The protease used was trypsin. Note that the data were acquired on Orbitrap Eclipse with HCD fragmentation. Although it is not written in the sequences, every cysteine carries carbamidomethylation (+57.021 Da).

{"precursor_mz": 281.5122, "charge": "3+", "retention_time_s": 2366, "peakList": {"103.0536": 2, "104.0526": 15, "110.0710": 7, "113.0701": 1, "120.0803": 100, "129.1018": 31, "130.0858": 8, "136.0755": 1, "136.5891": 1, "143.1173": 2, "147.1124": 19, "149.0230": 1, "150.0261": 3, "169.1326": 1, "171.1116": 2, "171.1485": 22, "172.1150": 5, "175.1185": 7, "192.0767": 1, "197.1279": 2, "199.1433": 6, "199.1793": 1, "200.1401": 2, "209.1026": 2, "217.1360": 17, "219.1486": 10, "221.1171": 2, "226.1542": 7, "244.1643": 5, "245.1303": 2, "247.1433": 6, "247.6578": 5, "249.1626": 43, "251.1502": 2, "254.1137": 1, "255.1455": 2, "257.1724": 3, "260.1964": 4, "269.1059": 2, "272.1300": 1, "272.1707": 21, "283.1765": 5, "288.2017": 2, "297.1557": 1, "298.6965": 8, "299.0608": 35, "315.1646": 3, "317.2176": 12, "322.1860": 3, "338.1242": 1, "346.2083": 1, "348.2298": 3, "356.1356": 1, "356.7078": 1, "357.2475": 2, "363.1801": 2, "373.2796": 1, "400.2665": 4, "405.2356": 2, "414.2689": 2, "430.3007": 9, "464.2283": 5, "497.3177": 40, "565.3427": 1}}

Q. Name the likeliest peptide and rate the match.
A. FVVPKPR
Chance of being right: 99%

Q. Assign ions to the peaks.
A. 175.1185 y1+, 272.1707 y2+, 136.5891 y2++, 400.2665 y3+, 497.3177 y4+, 249.1626 y4++, 298.6965 y5++, 348.2298 y6++, 247.1433 b2+, 346.2083 b3+, 255.1455 y2-NH3+, 219.1486 a2+, 169.1326 VP-CO internal, 171.1485 VV-CO internal, 197.1279 VP internal, 199.1433 VV internal, 226.1542 PK internal, 120.0803 imm(F)

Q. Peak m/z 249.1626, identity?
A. m/z 249.1626 is due to y4++, that is, the last 4 residues (PKPR), charge 2+.